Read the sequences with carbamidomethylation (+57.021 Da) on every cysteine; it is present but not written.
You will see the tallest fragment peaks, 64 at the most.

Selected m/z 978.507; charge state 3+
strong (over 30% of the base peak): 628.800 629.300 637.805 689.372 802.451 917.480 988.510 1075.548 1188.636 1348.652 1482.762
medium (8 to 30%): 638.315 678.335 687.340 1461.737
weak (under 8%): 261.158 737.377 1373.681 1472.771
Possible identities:
  KFNAQANDVANTVVLCISADLPFAQAR 0.90
Modifications: only the fixed ones; Elemental formula: C128H205N37O40S; Backbone bonds with an ion: 10 of 26; Taxon: Pseudomonas putida
Interpreted peaks: 689.37 y6, 1075.55 y10, 988.51 y9, 637.81 b12(2+), 917.48 y8, 1188.64 y11, 629.30 b12-NH3(2+), 802.45 y7, 1348.65 y12, 628.80 b12-H2O(2+), 1461.74 y13, 678.34 b13-H2O(2+), 687.34 b13(2+), 1373.68 b13, 1472.77 b14

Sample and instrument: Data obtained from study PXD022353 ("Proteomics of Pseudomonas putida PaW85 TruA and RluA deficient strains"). Material from Pseudomonas putida KT2440 was analysed. Sample conditions: strain: PaW85 (KT2440 isogenic); material: whole cells; genotype: truA deletion; medium: M9 glucose + casamino acids; time: mid-log phase. Digestion protease: trypsin. Recorded on LTQ Orbitrap XL.